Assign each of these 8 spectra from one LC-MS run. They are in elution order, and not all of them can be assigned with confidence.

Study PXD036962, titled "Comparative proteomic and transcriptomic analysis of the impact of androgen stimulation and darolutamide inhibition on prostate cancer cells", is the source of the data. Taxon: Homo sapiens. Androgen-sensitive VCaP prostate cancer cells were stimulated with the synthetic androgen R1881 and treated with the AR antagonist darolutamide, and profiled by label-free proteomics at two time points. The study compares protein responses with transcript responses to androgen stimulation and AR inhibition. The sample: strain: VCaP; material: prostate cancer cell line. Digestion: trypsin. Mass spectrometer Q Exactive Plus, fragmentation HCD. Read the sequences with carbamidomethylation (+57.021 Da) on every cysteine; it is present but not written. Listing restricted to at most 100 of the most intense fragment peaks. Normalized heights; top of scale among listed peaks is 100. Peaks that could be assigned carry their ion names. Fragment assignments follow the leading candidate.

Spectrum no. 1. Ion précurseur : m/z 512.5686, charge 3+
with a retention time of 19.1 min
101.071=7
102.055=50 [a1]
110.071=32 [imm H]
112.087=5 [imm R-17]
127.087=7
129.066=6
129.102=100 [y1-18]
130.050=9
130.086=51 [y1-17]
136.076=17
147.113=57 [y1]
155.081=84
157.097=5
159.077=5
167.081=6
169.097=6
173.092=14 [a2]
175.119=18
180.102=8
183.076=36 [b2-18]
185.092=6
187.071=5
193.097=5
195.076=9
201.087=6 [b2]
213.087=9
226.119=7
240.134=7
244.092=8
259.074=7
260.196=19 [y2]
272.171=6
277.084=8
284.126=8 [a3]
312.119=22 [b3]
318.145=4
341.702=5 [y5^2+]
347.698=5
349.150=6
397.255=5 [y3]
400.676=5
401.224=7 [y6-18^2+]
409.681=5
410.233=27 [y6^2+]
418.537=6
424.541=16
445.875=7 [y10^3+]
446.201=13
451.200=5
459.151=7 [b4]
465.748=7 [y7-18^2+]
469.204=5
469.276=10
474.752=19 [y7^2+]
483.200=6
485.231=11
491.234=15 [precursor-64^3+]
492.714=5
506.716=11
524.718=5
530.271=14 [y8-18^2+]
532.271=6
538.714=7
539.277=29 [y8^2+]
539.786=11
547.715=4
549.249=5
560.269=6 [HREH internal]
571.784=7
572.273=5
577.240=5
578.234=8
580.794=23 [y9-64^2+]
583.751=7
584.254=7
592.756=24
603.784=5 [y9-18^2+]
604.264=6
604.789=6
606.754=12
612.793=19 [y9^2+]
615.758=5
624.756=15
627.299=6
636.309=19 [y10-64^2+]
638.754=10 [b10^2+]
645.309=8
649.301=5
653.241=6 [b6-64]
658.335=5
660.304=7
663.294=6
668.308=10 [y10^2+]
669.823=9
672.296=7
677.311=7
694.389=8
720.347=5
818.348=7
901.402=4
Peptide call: EAE(-h2o)M(ox)EEHREHIK - 0.50; or EAEM(ox)E(-h2o)EHREHIK - 0.25; or EAEM(ox)EE(-h2o)HREHIK - 0.10
The doubt is over which residue is modified.
Protein match: Eukaryotic translation initiation factor 4 gamma 1 (EIF4G1, Q04637)
Location: 1008-1019
Taxon: Homo sapiens

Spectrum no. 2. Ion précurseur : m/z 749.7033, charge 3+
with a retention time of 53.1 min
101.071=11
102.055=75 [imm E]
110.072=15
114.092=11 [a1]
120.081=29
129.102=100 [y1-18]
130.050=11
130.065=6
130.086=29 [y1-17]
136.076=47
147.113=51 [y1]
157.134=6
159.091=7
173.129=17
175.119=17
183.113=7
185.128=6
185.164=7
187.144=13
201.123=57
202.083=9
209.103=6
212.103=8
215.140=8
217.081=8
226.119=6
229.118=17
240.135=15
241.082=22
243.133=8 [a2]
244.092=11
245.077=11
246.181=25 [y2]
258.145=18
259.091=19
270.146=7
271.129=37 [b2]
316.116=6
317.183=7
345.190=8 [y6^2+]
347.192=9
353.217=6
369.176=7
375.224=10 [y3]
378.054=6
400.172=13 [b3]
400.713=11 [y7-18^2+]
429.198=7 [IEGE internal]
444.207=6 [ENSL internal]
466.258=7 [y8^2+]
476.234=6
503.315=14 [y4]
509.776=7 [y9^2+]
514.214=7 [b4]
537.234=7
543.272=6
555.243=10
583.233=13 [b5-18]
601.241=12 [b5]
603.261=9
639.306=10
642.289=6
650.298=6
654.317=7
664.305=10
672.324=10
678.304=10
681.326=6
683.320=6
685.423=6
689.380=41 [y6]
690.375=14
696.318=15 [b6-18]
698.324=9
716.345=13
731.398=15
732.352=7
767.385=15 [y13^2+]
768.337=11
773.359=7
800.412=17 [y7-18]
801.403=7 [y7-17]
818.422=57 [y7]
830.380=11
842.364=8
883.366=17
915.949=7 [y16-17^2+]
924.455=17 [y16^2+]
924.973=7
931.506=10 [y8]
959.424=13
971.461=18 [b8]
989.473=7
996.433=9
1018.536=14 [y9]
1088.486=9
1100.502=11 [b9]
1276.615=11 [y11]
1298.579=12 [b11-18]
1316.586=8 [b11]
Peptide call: (fo)-IEENSLKEEESIEGEKEVK - 0.85
PTMs: formylation on the N-terminus
Protein match: Chromodomain-helicase-DNA-binding protein 4 (CHD4, Q14839)
Location: 1566-1584
Taxon: Homo sapiens
Order not fixed by the main ion series: I1-E2, K7-E8, G14-E15

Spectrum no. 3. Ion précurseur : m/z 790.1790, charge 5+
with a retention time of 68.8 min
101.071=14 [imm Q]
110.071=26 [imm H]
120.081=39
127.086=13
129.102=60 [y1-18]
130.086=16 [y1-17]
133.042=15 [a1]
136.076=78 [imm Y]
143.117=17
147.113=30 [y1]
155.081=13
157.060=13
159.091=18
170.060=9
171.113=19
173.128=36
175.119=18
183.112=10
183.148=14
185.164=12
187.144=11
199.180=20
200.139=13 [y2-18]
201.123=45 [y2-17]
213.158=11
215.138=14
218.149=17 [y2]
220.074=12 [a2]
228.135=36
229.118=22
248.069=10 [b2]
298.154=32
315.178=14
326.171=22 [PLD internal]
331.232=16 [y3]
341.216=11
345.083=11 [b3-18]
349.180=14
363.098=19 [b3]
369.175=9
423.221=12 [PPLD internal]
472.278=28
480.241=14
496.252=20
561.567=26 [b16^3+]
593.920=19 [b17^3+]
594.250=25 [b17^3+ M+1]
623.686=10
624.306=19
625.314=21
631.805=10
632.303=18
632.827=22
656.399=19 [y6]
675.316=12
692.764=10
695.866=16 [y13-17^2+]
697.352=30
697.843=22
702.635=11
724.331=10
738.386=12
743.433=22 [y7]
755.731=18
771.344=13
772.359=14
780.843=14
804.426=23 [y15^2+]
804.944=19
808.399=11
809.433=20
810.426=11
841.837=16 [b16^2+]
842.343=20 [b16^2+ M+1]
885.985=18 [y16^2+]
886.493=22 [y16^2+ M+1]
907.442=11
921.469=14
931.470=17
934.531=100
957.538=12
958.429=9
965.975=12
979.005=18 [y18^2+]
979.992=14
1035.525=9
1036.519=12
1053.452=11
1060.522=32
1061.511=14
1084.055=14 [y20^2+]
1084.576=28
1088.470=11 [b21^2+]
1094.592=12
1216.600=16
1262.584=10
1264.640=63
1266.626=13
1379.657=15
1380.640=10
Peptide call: CSDAAGYPHATHDLEGPPLDAYSIQGQHTISPLDLAK selected as M+1 - 0.35; or CSDAAGYPHATHDLEGPPLDAYSIQGQ(deam)HTISPLDLAK - 0.05

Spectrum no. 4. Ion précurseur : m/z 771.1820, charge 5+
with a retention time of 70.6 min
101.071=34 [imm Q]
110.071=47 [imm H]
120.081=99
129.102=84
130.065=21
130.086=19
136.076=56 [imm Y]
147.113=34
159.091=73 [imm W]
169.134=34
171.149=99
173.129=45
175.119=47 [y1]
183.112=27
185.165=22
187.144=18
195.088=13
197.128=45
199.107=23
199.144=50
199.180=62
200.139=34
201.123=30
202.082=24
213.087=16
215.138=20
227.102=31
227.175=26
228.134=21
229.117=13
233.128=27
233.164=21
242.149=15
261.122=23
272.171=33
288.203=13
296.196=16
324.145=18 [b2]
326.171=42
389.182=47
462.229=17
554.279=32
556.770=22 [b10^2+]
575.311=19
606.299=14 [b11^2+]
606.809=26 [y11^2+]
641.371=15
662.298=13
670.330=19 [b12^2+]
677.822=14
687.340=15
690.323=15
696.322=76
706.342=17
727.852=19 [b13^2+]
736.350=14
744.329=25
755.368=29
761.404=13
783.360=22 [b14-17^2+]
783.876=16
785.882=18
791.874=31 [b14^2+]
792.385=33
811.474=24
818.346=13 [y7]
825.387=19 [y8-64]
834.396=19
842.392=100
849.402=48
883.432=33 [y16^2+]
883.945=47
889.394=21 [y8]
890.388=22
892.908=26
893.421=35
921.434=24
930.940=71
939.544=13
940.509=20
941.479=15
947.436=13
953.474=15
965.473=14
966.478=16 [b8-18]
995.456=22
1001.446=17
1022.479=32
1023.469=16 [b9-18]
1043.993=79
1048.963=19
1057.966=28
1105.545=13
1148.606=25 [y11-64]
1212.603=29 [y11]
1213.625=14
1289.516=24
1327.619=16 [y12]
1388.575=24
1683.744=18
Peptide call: WHNLPAHQGAVQDQPYQ(deam)LPVEIDPLIASNTGM(ox)HR selected as M+2 - 0.45; or WHNLPAHQGAVQDQPYQLPVEIDPLIASNTGM(ox)HR selected as M+3 - 0.40
A deamidated peptide is hard to tell from a heavier isotope of the unmodified one.
Protein match: Lipopolysaccharide-responsive and beige-like anchor protein (LRBA, P50851)
Location: 2550-2583
Taxon: Homo sapiens

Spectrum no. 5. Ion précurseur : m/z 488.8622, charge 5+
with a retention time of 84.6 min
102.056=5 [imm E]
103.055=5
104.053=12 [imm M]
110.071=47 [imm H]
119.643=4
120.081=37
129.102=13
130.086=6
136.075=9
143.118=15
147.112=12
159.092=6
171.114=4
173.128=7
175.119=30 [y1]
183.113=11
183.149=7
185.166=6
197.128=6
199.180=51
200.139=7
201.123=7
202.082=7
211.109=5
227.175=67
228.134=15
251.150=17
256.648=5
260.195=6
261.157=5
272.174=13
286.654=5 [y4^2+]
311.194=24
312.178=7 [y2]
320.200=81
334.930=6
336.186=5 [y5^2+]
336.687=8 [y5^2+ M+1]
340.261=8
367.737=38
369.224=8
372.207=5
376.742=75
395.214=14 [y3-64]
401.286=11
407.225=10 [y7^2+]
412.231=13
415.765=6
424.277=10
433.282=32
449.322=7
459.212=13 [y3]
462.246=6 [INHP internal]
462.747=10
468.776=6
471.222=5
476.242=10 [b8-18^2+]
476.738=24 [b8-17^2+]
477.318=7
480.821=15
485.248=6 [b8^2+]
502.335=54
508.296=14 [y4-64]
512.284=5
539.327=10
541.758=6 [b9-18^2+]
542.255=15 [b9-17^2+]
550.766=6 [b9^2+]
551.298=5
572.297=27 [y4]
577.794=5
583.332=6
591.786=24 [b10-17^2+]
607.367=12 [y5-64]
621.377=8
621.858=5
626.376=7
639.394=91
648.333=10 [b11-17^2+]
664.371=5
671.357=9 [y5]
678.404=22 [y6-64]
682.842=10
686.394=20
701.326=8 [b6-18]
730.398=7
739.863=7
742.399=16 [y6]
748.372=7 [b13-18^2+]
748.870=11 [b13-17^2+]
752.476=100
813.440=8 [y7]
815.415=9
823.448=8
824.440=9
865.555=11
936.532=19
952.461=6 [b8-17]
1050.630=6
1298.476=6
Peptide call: QINHPELHMVLSNLAAVLM(ox)HR selected as M+1 - 0.90
PTMs: oxidation on M19
Protein match: Tetratricopeptide repeat protein 19, mitochondrial (TTC19, Q6DKK2)
Location: 311-331
Taxon: Homo sapiens
Order not fixed by the main ion series: Q1-H8, V10-L14

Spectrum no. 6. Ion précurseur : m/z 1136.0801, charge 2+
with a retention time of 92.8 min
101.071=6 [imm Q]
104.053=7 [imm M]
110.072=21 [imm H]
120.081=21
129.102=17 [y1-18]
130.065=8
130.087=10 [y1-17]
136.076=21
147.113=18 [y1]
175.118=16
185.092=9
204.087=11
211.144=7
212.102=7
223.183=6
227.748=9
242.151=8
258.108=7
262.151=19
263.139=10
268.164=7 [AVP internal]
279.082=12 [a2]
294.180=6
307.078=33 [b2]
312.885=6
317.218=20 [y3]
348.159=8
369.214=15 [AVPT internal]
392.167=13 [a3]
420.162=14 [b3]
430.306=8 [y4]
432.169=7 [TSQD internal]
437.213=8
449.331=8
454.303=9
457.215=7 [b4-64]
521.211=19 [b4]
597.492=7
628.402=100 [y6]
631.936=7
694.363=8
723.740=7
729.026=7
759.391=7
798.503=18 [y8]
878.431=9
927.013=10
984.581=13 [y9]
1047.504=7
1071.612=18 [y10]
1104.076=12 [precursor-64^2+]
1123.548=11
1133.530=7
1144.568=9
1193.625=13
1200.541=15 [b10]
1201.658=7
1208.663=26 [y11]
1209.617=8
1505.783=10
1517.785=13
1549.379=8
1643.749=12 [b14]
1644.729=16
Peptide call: (fo)-MM(ox)ITSQDVLHSWAVPTLGLK - 0.55; or (fo)-M(ox)MITSQDVLHSWAVPTLGLK - 0.35
The doubt is over which residue is modified.
Protein match: Cytochrome c oxidase subunit 2 (MT-CO2, P00403)
Location: 152-171
Taxon: Homo sapiens

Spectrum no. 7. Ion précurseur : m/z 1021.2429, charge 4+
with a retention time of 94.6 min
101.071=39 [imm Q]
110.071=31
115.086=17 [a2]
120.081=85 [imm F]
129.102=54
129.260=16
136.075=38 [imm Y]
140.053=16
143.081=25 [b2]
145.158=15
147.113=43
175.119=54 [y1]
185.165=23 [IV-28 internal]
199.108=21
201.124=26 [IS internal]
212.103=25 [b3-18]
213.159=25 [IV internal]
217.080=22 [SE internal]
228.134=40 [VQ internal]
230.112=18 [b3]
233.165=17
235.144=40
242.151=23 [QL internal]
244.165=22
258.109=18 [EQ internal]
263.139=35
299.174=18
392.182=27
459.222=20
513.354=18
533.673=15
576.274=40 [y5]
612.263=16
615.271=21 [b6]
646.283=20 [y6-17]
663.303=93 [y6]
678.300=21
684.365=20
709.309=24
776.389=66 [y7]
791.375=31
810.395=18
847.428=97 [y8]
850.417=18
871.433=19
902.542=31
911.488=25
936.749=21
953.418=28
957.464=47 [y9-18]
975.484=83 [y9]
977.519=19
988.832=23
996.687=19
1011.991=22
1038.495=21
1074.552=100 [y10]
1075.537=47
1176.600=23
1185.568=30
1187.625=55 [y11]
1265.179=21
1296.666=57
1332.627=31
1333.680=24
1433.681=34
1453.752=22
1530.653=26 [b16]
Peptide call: AASEQQADTSGGDSPKDESKPPFSYAQLIVQAISSAQDR selected as M+2 - 0.85
PTMs: none
Protein match: Forkhead box protein K1 (FOXK1, P85037)
Location: 286-324
Taxon: Homo sapiens
Order not fixed by the main ion series: E4-Q6, A7-K16, D17-L28, S35-D38

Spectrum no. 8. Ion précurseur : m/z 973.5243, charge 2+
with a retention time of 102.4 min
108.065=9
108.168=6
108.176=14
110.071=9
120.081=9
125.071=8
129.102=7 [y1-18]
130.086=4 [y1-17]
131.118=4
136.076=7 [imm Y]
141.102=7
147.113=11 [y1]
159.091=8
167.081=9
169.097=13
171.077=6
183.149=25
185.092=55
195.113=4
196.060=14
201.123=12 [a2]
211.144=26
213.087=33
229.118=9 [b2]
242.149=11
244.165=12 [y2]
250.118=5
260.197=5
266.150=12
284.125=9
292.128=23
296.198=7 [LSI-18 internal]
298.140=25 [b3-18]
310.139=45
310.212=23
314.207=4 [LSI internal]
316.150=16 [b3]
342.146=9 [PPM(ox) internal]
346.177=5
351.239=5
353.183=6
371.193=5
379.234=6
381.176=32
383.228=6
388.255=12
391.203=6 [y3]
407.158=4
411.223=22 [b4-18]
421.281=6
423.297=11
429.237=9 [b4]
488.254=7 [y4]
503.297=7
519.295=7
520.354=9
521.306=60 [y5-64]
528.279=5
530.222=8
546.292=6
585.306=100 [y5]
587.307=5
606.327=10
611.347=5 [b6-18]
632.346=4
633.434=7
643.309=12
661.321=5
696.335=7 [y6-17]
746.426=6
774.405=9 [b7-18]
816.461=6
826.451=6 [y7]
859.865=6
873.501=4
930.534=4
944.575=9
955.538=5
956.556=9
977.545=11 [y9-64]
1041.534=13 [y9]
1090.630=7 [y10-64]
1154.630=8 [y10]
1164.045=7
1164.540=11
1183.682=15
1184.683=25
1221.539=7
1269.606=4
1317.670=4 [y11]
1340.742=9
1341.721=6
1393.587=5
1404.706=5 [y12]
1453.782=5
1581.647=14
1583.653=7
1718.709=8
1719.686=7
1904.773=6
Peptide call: DLSILSYLSQLQPPM(ox)PK - 0.99
PTMs: oxidation on M15
Protein match: Polynucleotide 5'-hydroxyl-kinase NOL9 (NOL9, Q5SY16)
Location: 521-537
Taxon: Homo sapiens
Order not fixed by the main ion series: D1-L2, S9-Q10, L11-Q12